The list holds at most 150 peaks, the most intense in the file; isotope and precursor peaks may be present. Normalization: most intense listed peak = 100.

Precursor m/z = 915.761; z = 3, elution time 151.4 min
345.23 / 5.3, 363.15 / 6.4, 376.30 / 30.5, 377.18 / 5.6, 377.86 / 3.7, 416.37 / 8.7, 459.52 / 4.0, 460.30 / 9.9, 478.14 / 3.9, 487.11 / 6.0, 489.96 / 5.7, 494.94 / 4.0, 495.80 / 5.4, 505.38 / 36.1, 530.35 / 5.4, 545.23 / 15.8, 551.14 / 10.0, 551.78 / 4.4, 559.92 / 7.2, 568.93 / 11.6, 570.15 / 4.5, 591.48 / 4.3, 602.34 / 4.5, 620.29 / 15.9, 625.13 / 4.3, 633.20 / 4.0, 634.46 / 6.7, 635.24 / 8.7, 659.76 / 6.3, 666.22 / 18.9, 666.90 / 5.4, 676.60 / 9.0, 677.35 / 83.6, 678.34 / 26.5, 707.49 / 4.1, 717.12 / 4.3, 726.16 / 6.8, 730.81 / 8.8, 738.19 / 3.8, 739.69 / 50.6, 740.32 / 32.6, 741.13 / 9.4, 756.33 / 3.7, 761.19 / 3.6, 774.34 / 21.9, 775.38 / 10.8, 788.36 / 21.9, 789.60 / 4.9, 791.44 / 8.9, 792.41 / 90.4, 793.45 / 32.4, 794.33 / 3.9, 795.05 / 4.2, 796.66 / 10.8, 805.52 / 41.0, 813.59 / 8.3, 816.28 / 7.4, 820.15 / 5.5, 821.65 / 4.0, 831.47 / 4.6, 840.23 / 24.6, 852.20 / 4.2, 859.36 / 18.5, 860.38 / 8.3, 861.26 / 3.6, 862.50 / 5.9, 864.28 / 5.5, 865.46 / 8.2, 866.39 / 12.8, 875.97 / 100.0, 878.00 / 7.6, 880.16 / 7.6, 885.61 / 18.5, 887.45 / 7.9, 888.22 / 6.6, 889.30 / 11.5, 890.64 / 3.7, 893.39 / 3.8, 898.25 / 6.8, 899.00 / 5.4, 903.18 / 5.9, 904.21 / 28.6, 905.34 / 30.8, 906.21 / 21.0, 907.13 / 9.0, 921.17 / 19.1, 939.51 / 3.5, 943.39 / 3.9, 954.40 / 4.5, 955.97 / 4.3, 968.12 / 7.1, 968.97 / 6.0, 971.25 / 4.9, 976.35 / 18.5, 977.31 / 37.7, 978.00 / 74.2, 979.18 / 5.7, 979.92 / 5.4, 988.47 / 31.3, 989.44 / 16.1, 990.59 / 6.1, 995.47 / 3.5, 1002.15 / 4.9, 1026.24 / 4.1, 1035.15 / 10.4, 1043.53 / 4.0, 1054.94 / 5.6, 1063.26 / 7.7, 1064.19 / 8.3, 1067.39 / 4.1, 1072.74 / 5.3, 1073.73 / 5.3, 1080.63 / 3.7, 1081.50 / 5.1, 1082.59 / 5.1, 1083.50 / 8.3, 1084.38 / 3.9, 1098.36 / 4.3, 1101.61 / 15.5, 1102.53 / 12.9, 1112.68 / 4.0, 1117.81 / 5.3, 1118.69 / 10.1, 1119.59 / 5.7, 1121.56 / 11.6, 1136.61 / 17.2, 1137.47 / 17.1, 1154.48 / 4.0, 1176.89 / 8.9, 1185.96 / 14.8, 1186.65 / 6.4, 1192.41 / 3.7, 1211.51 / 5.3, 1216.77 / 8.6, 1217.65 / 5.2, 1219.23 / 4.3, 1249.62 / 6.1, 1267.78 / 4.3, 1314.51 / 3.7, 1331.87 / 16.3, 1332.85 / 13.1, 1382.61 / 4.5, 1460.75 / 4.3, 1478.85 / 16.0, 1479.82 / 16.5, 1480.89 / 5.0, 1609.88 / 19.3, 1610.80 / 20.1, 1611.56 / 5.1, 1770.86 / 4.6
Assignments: y1 at 376.30; y1+i at 377.18; b2 at 416.37; y2 at 505.38; b3 at 545.23; y8^2 at 568.93; y3-H2O at 602.34; y3 at 620.29; b10^2 at 666.22; y4 at 677.35; y4+i at 678.34; b11-H2O^2 at 730.81; b11^2 at 739.69; y5-H2O at 774.34; b5 at 788.36; y5 at 792.41; y5+i at 793.45; b12^2 at 805.52; b6 at 859.36; b6+i at 860.38; b13^2 at 885.61; y6-H2O at 887.45; y6 at 905.34; y6+i at 906.21; b14^2 at 921.17; y7 at 976.35; b15^2 at 977.31; b7 at 988.47; b7+i at 989.44; b16^2 or y16-H2O^2 at 1035.15; b8-H2O at 1083.50; b8-H2O+i at 1084.38; b8 at 1101.61; b8+i at 1102.53; y8 at 1136.61; b19^2 at 1185.96
Proposed sequence: (+229.16)-SVENQ(+0.98)AELDDFMC(+57.02)ALDGDEK(+229.16) - about even; (+229.16)-SVEN(+0.98)QAELDDFMC(+57.02)ALDGDEK(+229.16) - about even
The site of the modification is ambiguous.
Protein: phosphopyruvate hydratase (PAPYR_1396, A0SNX4) | Precursor neutral mass: 2744.261 Da

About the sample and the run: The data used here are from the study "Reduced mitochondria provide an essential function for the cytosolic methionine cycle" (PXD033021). Sample source (organism): Paratrimastix pyriformis. Digestion of the proteins employed trypsin. MS/MS on Orbitrap Fusion, fragmentation by CID. Low-resolution MS/MS; allow 0.5 m/z on fragment masses.